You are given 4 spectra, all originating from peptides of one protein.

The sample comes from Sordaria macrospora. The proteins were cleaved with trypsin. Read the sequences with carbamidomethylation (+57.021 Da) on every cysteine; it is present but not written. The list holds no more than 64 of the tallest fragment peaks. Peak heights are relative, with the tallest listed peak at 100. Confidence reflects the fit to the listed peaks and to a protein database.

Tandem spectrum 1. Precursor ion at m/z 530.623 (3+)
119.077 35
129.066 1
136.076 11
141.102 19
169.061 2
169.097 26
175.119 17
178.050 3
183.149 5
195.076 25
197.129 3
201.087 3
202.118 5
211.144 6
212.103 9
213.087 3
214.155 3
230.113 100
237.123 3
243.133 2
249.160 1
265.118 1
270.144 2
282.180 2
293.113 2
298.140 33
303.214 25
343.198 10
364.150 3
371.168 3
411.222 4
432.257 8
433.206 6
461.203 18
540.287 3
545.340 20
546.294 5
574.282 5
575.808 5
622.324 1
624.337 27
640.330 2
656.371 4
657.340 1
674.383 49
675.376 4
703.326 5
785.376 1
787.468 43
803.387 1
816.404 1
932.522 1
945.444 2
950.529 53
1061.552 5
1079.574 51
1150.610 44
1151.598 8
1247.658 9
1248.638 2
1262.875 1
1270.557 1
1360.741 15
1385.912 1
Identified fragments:
y1 +R: 175.119
y2 +K: 303.214
y3 +E: 432.257
y4 +L: 545.340
y5 +E: 674.383
y6 +I: 787.468
y7 +Y: 950.529
y8 +E: 1079.574
y8(2+): 540.287
y9 +A: 1150.610
y9(2+): 575.808
y10 +P: 1247.658
y10(2+): 624.337
y11 +L: 1360.741
b2 +TQ: 230.113
b3 +L: 343.198
b6 +PAE: 640.330
b7 +Y: 803.387
y5-H2O: 656.371
y7-H2O: 932.522
b2-H2O: 212.103
b2-NH3: 213.087
b6-H2O: 622.324
b7-H2O: 785.376
a2: 202.118
int PA-CO: 141.102
int PA: 169.097
int LP-CO: 183.149
int AE: 201.087
int LP: 211.144
int IE: 243.133
int EY-CO: 265.118
int LPA: 282.180
int EY: 293.113
int PAE: 298.140
int AEY: 364.150
int LPAE: 411.222
int PAEY: 461.203
int PAEYIE: 703.326
imm. Y: 136.076
Shortlist:
1. TQLPAEYIELEKR (99%)

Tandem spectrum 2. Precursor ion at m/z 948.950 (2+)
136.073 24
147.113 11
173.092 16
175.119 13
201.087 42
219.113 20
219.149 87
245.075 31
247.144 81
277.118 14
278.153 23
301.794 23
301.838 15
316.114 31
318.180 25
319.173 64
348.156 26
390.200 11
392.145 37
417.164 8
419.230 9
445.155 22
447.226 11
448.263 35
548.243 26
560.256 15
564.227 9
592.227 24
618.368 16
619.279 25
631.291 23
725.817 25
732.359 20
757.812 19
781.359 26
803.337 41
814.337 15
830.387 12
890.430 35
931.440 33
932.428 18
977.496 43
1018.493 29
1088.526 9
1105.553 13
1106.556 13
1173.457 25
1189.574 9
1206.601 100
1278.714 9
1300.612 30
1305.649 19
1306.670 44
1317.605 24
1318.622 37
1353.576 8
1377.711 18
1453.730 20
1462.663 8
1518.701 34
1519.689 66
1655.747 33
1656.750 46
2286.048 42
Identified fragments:
y1 +K: 147.113
y2 +M: 278.153
y4 +AV: 448.263
y6 +AV: 618.368
y9 +TEE: 977.496
y10 +Q: 1105.553
y11 +T: 1206.601
b2 +AE: 201.087
b3 +D: 316.114
b4 +E: 445.155
b5 +F: 592.227
y10-NH3: 1088.526
y11-NH3: 1189.574
a2: 173.092
a4: 417.164
a5: 564.227
int DEF: 392.145
y10 13C: 1106.556
Shortlist:
1. AEDEFVTQTEEAVAVMK (99%)

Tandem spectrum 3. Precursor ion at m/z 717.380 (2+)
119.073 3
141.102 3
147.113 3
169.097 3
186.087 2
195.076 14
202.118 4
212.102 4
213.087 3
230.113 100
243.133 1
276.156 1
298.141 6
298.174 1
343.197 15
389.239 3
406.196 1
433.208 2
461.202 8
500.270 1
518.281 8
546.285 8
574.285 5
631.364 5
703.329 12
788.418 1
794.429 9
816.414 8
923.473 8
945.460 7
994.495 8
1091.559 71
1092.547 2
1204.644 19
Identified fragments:
y1 +K: 147.113
y2 +E: 276.156
y3 +L: 389.239
y4 +E: 518.281
y5 +I: 631.364
y6 +Y: 794.429
y7 +E: 923.473
y9 +PA: 1091.559
y9(2+): 546.285
y10 +L: 1204.644
b2 +TQ: 230.113
b3 +L: 343.197
y4-H2O: 500.270
b2-H2O: 212.102
b2-NH3: 213.087
a2: 202.118
int PA-CO: 141.102
int PA: 169.097
int IE: 243.133
int PAE: 298.141
int EYI: 406.196
int PAEY: 461.202
int PAEYI: 574.285
int PAEYIE: 703.329
Shortlist:
1. TQLPAEYIELEK (99%)

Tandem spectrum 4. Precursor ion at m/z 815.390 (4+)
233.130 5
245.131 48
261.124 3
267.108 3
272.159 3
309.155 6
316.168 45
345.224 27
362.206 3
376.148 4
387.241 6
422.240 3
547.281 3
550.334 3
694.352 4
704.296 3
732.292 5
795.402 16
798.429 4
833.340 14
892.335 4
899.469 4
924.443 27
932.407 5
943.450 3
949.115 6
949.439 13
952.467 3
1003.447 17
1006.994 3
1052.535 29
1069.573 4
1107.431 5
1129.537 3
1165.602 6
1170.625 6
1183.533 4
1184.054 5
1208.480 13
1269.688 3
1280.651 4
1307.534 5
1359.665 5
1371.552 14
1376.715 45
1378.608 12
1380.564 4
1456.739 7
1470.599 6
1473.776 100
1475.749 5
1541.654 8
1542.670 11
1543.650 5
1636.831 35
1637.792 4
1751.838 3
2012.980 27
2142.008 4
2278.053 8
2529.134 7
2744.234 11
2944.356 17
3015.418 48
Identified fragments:
y3 +LGR: 345.224
y5 +SD: 547.281
y6 +F: 694.352
y7 +T: 795.402
y8 +E: 924.443
y9 +K: 1052.535
y12 +PNI: 1376.715
y13 +P: 1473.776
y14 +Y: 1636.831
y19: 2278.053
b2 +ML: 245.131
b3 +A: 316.168
y13-NH3: 1456.739
int PY-CO: 233.130
int PY: 261.124
int HE: 267.108
int AVT: 272.159
int PPN: 309.155
int PYD: 376.148
int PPNI: 422.240
int PPNIK: 550.334
Shortlist:
1. MLAVTSQYSHEPYDYPPNIKETFSDLGR (99%)

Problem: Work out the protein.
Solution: BAR domain-containing protein (SMACR_12585, A0A8S9A0N5).

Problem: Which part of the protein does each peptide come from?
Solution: TQLPAEYIELEK (40-51), TQLPAEYIELEKR (40-52), MLAVTSQYSHEPYDYPPNIKETFSDLGR (63-90), AEDEFVTQTEEAVAVMK (248-264).

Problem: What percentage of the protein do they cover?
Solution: 58 of 319 residues (18%).